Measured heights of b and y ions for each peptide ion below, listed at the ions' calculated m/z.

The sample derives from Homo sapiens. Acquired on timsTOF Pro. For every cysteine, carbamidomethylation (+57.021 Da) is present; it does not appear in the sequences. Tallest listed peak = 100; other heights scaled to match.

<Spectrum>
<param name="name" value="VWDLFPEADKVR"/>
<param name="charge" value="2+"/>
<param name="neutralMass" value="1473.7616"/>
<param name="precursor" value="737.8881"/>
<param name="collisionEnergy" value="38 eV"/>
<mass>286.155 401.182 402.282 514.266 588.346 661.334 717.389 814.442 961.510 1074.594 1189.621</mass>
<height>89 100 66 32 54 67 74 67 76 77 82</height>
<ann>"b2" "b3" "y3" "b4" "y5" "b5" "y6" "y7" "y8" "y9" "y10"</ann>
</Spectrum>

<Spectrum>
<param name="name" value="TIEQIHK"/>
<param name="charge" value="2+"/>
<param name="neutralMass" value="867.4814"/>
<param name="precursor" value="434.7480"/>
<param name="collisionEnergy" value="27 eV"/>
<mass>284.172 397.256 472.240 525.314 654.357 767.441</mass>
<height>100 30 34 22 73 22</height>
<ann>"y2" "y3" "b4" "y4" "y5" "y6"</ann>
</Spectrum>

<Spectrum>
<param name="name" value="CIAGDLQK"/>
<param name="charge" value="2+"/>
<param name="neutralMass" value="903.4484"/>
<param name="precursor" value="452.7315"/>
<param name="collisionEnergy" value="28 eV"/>
<mass>274.122 275.171 388.255 402.181 503.282 517.208 630.292 631.341 758.350</mass>
<height>80 37 28 100 38 59 28 34 44</height>
<ann>"b2" "y2" "y3" "b4" "y4" "b5" "b6" "y6" "b7"</ann>
</Spectrum>

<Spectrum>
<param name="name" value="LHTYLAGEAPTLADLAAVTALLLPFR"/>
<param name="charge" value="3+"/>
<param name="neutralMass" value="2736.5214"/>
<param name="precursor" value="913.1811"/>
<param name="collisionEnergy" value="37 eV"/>
<mass>352.198 419.240 532.324 628.345 634.338 645.408 699.382 727.370 758.492 783.912 792.480 819.430 829.529 854.949 885.446 891.530 904.483 930.577 955.007 956.484 990.525 1029.646 1047.068 1171.720</mass>
<height>87 67 88 49 45 97 47 15 57 78 34 100 65 81 62 65 49 61 62 74 74 32 65 56</height>
<ann>"b3" "y3" "y4" "b5" "b12++" "y5" "b6" "b14++" "y6" "b15++" "y15++" "b16++" "y7" "b17++" "b8" "y17++" "b18++" "y8" "b19++" "b9" "b20++" "y9" "b21++" "y11"</ann>
</Spectrum>

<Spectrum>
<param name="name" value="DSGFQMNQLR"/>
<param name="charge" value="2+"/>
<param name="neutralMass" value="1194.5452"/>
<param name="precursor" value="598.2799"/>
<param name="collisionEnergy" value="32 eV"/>
<mass>203.066 260.088 288.203 407.156 416.262 530.305 535.215 661.345 666.255 780.298 789.404 908.357 936.472 993.493 1021.441 1080.526</mass>
<height>5 3 11 5 7 30 6 88 5 6 100 2 12 20 3 3</height>
<ann>"b2" "b3" "y2" "b4" "y3" "y4" "b5" "y5" "b6" "b7" "y6" "b8" "y7" "y8" "b9" "y9"</ann>
</Spectrum>

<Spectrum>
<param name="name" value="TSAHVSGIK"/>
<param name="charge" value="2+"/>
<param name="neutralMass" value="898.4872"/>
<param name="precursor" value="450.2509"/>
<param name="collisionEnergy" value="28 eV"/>
<mass>397.183 404.250 496.251 503.319 640.305 640.378 711.415 798.447</mass>
<height>39 30 64 50 58 67 100 16</height>
<ann>"b4" "y4" "b5" "y5" "b7" "y6" "y7" "y8"</ann>
</Spectrum>